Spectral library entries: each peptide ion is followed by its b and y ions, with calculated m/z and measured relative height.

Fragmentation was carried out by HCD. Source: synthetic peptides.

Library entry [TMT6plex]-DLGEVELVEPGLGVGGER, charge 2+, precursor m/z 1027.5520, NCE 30
* 1879.985 -> 1 b17+
* 1709.907 -> 8 y17+
* 1636.900 -> 2 b14+
* 1596.823 -> 10 y16+
* 1539.801 -> 3 y15+
* 1480.810 -> 1 b12+
* 1410.759 -> 13 y14+
* 1367.726 -> 2 b11+
* 1311.690 -> 17 y13+
* 1213.651 -> 55 b9+
* 1182.648 -> 20 y12+
* 1084.609 -> 37 b8+
* 1069.564 -> 21 y11+
* 985.540 -> 34 b7+
* 970.495 -> 32 y10+
* 872.456 -> 36 b6+
* 841.453 -> 100 y9+
* 744.400 -> 7 y8+
* 743.414 -> 27 b5+
* 687.378 -> 4 y7+
* 644.345 -> 39 b4+
* 574.294 -> 10 y6+
* 535.285 -> 1 y11++
* 517.273 -> 2 y5+
* 515.303 -> 10 b3+
* 458.281 -> 22 b2+
* 418.204 -> 7 y4+
* 361.183 -> 3 y3+
* 345.197 -> 41 b1+
* 175.119 -> 19 y1+

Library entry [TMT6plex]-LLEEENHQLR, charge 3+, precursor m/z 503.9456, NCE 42
* 1167.575 -> 2 y9+
* 1054.491 -> 4 y8+
* 957.509 -> 9 b6+
* 925.449 -> 4 y7+
* 843.466 -> 18 b5+
* 796.406 -> 8 y6+
* 714.424 -> 39 b4+
* 668.359 -> 6 b9++
* 667.363 -> 18 y5+
* 585.381 -> 78 b3+
* 553.320 -> 36 y4+
* 547.788 -> 7 b7++
* 456.338 -> 82 b2+
* 416.262 -> 66 y3+
* 343.254 -> 100 b1+
* 334.185 -> 4 y5++
* 288.203 -> 38 y2+
* 277.164 -> 27 y4++
* 175.119 -> 60 y1+

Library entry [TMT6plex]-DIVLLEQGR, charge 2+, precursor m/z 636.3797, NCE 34
* 1097.640 -> 6 b8+
* 1040.619 -> 6 b7+
* 927.562 -> 29 y8+
* 912.560 -> 35 b6+
* 814.478 -> 24 y7+
* 783.518 -> 37 b5+
* 715.410 -> 23 y6+
* 670.434 -> 77 b4+
* 602.326 -> 17 y5+
* 557.350 -> 64 b3+
* 489.242 -> 13 y4+
* 458.281 -> 51 b2+
* 360.199 -> 100 y3+
* 345.197 -> 98 b1+
* 232.140 -> 11 y2+
* 175.119 -> 45 y1+

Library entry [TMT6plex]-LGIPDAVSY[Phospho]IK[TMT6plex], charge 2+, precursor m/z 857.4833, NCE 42
* 1201.607 -> 7 y8+
* 989.527 -> 5 y6+
* 982.577 -> 2 b8+
* 918.490 -> 3 y5+
* 895.545 -> 3 b7+
* 819.422 -> 10 y4+
* 796.477 -> 6 b6+
* 732.389 -> 4 y3+
* 725.440 -> 17 b5+
* 513.360 -> 38 b3+
* 489.360 -> 13 y2+
* 400.276 -> 100 b2+
* 376.276 -> 36 y1+
* 343.254 -> 27 b1+

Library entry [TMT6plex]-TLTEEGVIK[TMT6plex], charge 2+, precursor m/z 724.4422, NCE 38
* 1117.667 -> 24 y8+
* 1072.609 -> 30 b8+
* 1004.583 -> 39 y7+
* 959.525 -> 65 b7+
* 903.535 -> 26 y6+
* 860.456 -> 74 b6+
* 803.435 -> 54 b5+
* 774.492 -> 50 y5+
* 674.392 -> 28 b4+
* 645.450 -> 69 y4+
* 545.350 -> 41 b3+
* 489.360 -> 49 y2+
* 444.302 -> 39 b2+
* 376.276 -> 100 y1+
* 331.218 -> 87 b1+

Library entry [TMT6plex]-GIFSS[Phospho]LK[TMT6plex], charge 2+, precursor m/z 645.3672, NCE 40
* 634.376 -> 15 b4+
* 547.344 -> 49 b3+
* 489.360 -> 42 y2+
* 400.276 -> 65 b2+
* 376.276 -> 100 y1+
* 287.192 -> 60 b1+

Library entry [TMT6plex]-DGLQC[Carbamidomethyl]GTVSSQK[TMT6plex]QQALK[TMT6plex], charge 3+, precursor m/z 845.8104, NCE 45
* 1234.594 -> 6 b10+
* 1147.562 -> 16 b9+
* 1060.529 -> 10 b8+
* 961.461 -> 34 b7+
* 924.488 -> 6 b13++
* 860.413 -> 18 b6+
* 838.509 -> 5 y11++
* 816.514 -> 16 y5+
* 803.392 -> 20 b5+
* 738.451 -> 5 y9++
* 688.456 -> 19 y4+
* 643.361 -> 57 b4+
* 560.397 -> 35 y3+
* 515.303 -> 56 b3+
* 489.360 -> 37 y2+
* 402.219 -> 62 b2+
* 376.276 -> 100 y1+
* 345.197 -> 91 b1+

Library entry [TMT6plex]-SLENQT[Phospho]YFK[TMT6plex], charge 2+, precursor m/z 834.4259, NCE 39
* 801.430 -> 29 b5+
* 686.407 -> 49 y3+
* 673.372 -> 43 b4+
* 559.329 -> 59 b3+
* 523.344 -> 42 y2+
* 430.286 -> 36 b2+
* 376.276 -> 100 y1+
* 317.202 -> 74 b1+

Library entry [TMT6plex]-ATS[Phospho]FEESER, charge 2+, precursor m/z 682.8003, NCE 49
* 796.347 -> 1 y6+
* 649.279 -> 4 y5+
* 520.236 -> 16 y4+
* 402.255 -> 12 b2+
* 391.194 -> 29 y3+
* 304.162 -> 10 y2+
* 301.207 -> 38 b1+
* 175.119 -> 100 y1+

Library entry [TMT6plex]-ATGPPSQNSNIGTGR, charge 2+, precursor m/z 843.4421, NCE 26
* 1385.677 -> 88 y14+
* 1296.675 -> 32 b11+
* 1284.629 -> 75 y13+
* 1227.608 -> 73 y12+
* 1183.590 -> 25 b10+
* 1130.555 -> 26 y11+
* 1069.548 -> 10 b9+
* 982.516 -> 15 b8+
* 946.470 -> 10 y9+
* 868.473 -> 17 b7+
* 818.411 -> 15 y8+
* 740.414 -> 10 b6+
* 704.369 -> 8 y7+
* 693.342 -> 17 y14++
* 642.818 -> 6 y13++
* 617.337 -> 11 y6+
* 614.307 -> 59 y12++
* 556.329 -> 18 b4+
* 503.294 -> 10 y5+
* 459.276 -> 100 b3+
* 402.255 -> 74 b2+
* 390.210 -> 32 y4+
* 333.188 -> 5 y3+
* 301.207 -> 86 b1+
* 232.140 -> 13 y2+
* 175.119 -> 14 y1+

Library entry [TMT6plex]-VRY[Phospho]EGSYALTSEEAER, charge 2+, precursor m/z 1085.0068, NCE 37
* 1994.895 -> 6 b15+
* 1794.815 -> 6 b13+
* 1684.674 -> 6 y14+
* 1665.772 -> 5 b12+
* 1441.644 -> 6 y13+
* 1348.650 -> 8 b9+
* 1312.602 -> 19 y12+
* 1255.580 -> 6 y11+
* 1235.566 -> 11 b8+
* 1168.548 -> 9 y10+
* 1164.529 -> 6 b7+
* 1005.485 -> 21 y9+
* 1001.465 -> 3 b6+
* 997.951 -> 16 b15++
* 934.448 -> 14 y8+
* 933.430 -> 5 b14++
* 920.891 -> 8 y15++
* 914.433 -> 4 b5+
* 897.911 -> 16 b13++
* 857.412 -> 15 b4+
* 833.390 -> 7 b12++
* 821.364 -> 17 y7+
* 768.868 -> 3 b11++
* 728.369 -> 4 b3+
* 725.352 -> 5 b10++
* 720.316 -> 14 y6+
* 674.829 -> 13 b9++
* 633.284 -> 7 y5+
* 618.287 -> 22 b8++
* 504.241 -> 37 y4+
* 485.340 -> 17 b2+
* 375.199 -> 47 y3+
* 329.239 -> 18 b1+
* 304.162 -> 10 y2+
* 175.119 -> 100 y1+

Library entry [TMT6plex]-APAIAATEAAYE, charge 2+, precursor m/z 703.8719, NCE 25
* 1096.620 -> 53 b10+
* 1025.583 -> 28 b9+
* 954.546 -> 17 b8+
* 825.503 -> 17 b7+
* 724.456 -> 36 b6+
* 653.418 -> 22 b5+
* 582.381 -> 19 b4+
* 453.198 -> 6 y4+
* 382.161 -> 11 y3+
* 311.124 -> 100 y2+
* 301.207 -> 6 b1+
* 148.060 -> 14 y1+

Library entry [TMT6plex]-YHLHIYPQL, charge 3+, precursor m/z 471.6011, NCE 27
* 1056.583 -> 3 b6+
* 893.519 -> 4 b5+
* 780.435 -> 5 b4+
* 643.377 -> 5 b3+
* 641.351 -> 22 b8++
* 577.321 -> 7 b7++
* 530.292 -> 2 b2+
* 528.795 -> 100 b6++
* 447.263 -> 60 b5++
* 390.721 -> 46 b4++
* 357.213 -> 2 y3+
* 132.102 -> 13 y1+

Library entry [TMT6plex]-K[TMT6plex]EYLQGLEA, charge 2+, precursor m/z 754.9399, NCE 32
* 1290.782 -> 3 b7+
* 1177.698 -> 4 b6+
* 1120.677 -> 6 b5+
* 992.618 -> 9 b4+
* 879.534 -> 6 b3+
* 716.471 -> 5 b2+
* 710.416 -> 100 b8++
* 645.895 -> 82 b7++
* 589.353 -> 89 b6++
* 587.428 -> 4 b1+
* 560.842 -> 53 b5++
* 517.262 -> 3 y5+
* 496.813 -> 18 b4++
* 332.182 -> 1 y3+
* 219.098 -> 3 y2+